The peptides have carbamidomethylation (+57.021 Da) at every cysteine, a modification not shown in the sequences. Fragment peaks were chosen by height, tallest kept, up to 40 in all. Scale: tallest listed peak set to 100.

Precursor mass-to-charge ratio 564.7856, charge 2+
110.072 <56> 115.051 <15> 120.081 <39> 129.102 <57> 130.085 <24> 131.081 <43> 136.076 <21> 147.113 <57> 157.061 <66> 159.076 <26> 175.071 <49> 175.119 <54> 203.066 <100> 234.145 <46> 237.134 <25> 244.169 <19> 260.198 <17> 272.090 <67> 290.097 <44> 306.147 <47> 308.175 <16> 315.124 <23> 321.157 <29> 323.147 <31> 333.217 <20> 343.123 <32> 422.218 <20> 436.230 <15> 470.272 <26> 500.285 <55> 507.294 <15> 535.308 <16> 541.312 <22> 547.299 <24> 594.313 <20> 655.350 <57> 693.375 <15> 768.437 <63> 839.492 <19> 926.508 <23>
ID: SDSALNAHVSK
Chance of being right: 0.99
Modifications: none; Molecular formula: C46H77N15O18; Error: -0.4 ppm; Taxon: Rattus norvegicus
Assignments:
110.072 <56>(imm H) 115.051 <15>(n/a) 120.081 <39>(n/a) 129.102 <57>(y(1)-H2O) 130.085 <24>(y(1)-NH3) 131.081 <43>(int. SA-CO) 136.076 <21>(n/a) 147.113 <57>(y(1)) 157.061 <66>(n/a) 159.076 <26>(int. SA) 175.071 <49>(a(2)) 175.119 <54>(n/a) 203.066 <100>(b(2)) 234.145 <46>(y(2)) 237.134 <25>(int. HV) 244.169 <19>(n/a) 260.198 <17>(n/a) 272.090 <67>(b(3)-H2O) 290.097 <44>(b(3)) 306.147 <47>(n/a) 308.175 <16>(int. AHV) 315.124 <23>(n/a) 321.157 <29>(n/a) 323.147 <31>(int. NAH) 333.217 <20>(y(3)) 343.123 <32>(b(4)-H2O) 422.218 <20>(int. NAHV) 436.230 <15>(int. LNAH) 470.272 <26>(y(4)) 500.285 <55>(n/a) 507.294 <15>(n/a) 535.308 <16>(n/a) 541.312 <22>(y(5)) 547.299 <24>(n/a) 594.313 <20>(n/a) 655.350 <57>(y(6)) 693.375 <15>(n/a) 768.437 <63>(y(7)) 839.492 <19>(n/a) 926.508 <23>(y(9))

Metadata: Sample origin: Rattus norvegicus. Sample details: material: primary hippocampal neurons, immunoprecipitate; time: 10 days in vitro. The digesting enzyme was trypsin. Source instrument: Q Exactive HF-X. Fragment peaks have been charge-reduced to 1+ wherever their charge could be determined.